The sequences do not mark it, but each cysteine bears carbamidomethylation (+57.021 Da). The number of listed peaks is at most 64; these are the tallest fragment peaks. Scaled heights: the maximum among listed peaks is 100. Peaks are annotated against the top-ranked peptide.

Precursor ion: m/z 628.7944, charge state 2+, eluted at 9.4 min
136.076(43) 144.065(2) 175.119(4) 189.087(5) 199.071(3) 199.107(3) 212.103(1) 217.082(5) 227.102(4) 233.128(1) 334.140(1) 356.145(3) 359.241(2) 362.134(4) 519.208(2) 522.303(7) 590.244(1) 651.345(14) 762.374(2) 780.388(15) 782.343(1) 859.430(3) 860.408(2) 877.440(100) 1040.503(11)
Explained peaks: 136.076 [imm Y], 175.119 [y1], 189.087 [a2], 199.071 [b2-18], 199.107 [internal PE-28], 217.082 [b2], 227.102 [internal PE], 356.145 [internal PEE], 359.241 [y3], 362.134 [b3-18], 519.208 [internal YPEE], 522.303 [y4], 590.244 [internal PEEYA], 651.345 [y5], 762.374 [y6-18], 780.388 [y6], 859.430 [y7-18], 860.408 [y7-17], 877.440 [y7], 1040.503 [y8]
What it could be: {"DTYPEEYALR": "99%"}
Modified residues: none; Bonds covered: 7 of 9; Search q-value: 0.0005

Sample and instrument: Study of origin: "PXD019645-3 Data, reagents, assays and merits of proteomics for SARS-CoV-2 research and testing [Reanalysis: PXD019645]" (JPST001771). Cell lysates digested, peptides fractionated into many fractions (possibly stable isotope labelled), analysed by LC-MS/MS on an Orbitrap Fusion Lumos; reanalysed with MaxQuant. Experimental condition: material: cells. The enzyme used for digestion was trypsin. Run on Orbitrap Fusion Lumos.